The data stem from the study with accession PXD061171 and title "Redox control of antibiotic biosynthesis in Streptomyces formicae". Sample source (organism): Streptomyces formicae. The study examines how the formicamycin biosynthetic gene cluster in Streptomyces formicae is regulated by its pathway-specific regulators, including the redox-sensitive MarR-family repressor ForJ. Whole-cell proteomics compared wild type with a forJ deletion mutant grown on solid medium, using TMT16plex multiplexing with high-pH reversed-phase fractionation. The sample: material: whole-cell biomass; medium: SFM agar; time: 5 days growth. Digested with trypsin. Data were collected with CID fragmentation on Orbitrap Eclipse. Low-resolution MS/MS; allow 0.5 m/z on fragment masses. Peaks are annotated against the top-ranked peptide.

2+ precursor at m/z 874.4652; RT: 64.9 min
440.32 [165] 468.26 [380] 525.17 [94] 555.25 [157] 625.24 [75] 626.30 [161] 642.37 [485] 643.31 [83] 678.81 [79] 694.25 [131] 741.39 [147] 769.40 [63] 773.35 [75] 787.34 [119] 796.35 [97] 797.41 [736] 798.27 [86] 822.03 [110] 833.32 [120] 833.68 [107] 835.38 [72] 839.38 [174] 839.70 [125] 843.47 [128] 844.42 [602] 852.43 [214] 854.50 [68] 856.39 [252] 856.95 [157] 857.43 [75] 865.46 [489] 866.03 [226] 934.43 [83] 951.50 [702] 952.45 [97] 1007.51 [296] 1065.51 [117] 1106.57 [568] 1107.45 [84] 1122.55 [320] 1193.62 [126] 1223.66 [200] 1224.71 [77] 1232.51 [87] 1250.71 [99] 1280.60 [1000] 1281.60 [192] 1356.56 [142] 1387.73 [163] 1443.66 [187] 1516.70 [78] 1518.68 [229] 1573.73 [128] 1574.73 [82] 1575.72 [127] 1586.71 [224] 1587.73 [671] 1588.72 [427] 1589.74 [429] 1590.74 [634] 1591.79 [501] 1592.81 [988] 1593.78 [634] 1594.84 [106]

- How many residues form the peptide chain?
  13 residues long.

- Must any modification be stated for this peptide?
  Yes, the peptide carries a TMTpro tag on the N-terminus.

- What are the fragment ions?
  555.25 = y4, 642.37 = y5, 741.39 = y6, 854.50 = y7, 951.50 = y8, 1065.51 = y9, 1122.55 = y10, 1223.66 = y11, 1280.60 = y12, 468.26 = b1, 525.17 = b2, 626.30 = b3, 797.41 = b5, 1007.51 = b7, 1106.57 = b8, 1193.62 = b9, 1250.71 = b10, 1387.73 = b11, 1573.73 = b12, 625.24 = y5-NH3, 934.43 = y8-NH3, 440.32 = a1, 769.40 = a5, 865.46 = precursor-H2O²⁺, 643.31 = y5 isotope, 798.27 = b5 isotope, 952.45 = y8 isotope, 1107.45 = b8 isotope, 1224.71 = y11 isotope, 1281.60 = y12 isotope, 1574.73 = b12 isotope

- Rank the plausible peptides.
  [+304.2071]-YGTGNPLVSGHWR
Posterior probability: 99%

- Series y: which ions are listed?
  y4, y5, y6, y7, y8, y9, y10, y11 and y12.

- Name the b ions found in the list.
  b1, b2, b3, b5, b7, b8, b9, b10, b11 and b12.

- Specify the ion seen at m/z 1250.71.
  The identity of the m/z 1250.71 peak is b10: the first 10 residues (YGTGNPLVSG), charge 1+.

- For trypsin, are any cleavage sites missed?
  None were missed.